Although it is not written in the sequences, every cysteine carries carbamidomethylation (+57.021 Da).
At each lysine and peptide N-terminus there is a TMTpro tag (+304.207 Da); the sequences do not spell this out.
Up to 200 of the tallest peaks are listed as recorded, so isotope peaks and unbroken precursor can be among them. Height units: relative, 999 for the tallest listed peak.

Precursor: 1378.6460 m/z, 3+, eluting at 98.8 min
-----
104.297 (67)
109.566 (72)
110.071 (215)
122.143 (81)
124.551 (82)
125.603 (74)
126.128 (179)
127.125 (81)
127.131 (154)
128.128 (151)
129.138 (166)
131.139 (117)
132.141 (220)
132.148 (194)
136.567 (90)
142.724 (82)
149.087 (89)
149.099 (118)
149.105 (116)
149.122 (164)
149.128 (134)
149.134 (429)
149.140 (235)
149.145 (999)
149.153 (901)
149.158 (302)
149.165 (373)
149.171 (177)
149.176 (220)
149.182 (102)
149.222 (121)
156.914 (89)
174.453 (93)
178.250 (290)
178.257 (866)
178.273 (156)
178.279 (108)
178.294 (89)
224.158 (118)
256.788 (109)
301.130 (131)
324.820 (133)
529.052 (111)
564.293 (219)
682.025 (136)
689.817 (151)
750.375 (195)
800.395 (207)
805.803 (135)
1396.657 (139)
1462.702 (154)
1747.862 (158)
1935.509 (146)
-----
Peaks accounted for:
- b3 +GSD, 564.293
- b4 +W, 750.375
- b11, 1462.702
- b12++ +H, 800.395
- b23++, 1396.657
- imm. H, 110.071
- reporter, 126.128
- reporter, 127.125
- reporter, 127.131
- reporter, 128.128
- reporter, 129.138
- reporter, 131.139
- reporter, 132.141
- reporter, 132.148
Best match: GSDWLGDQDAIHYM(+15.99)TEQAPASVVELENYGMPFSR
Match probability: 45%
Next best: GSDWLGDQDAIHYMTEQAPASVVELENYGM(+15.99)PFSR [15%]; none of these [40%]
Positional isomers that this scan does not fully resolve.

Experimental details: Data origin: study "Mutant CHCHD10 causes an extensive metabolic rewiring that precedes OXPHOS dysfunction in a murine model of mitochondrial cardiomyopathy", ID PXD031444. The specimen is from Mus musculus. Experimental condition: material: heart. Proteins were subjected to digestion with trypsin. Precursors were fragmented using HCD; instrument: Orbitrap Fusion Lumos.